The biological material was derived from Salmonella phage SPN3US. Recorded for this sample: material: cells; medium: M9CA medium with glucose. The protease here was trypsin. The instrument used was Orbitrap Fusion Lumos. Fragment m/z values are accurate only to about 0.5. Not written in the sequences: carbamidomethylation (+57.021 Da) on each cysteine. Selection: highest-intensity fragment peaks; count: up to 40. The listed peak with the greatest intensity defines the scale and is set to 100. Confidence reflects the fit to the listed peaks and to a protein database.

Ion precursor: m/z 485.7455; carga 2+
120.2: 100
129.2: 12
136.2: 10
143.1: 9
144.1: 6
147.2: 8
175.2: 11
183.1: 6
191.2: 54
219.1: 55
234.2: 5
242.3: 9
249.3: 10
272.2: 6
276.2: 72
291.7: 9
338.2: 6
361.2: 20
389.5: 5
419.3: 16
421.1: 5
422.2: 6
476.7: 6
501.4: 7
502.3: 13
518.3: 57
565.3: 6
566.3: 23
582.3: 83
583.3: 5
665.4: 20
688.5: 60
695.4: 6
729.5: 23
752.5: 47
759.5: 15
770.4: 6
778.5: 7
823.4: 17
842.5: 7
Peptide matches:
* FAGLPM[Oxidation]YR [confident, 99%]
Molecular formula: C45H67N11O11S; Error: +2.3 ppm; Matched intensity: 49%; Backbone bonds with an ion: 6 of 7; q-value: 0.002; Neutral mass: 969.476 Da
Fragment ions: 582.3: y4, 276.2: b3, 219.1: b2, 191.2: a2, 752.5: y6, 361.2: a4, 823.4: y7, 175.2: y1, 136.2: imm Y, 291.7: y4 2+, 778.5: b7-H2O, 338.2: y2, 476.7: precursor-H2O 2+, 565.3: y4-NH3, 695.4: y5, 583.3: y4 isotope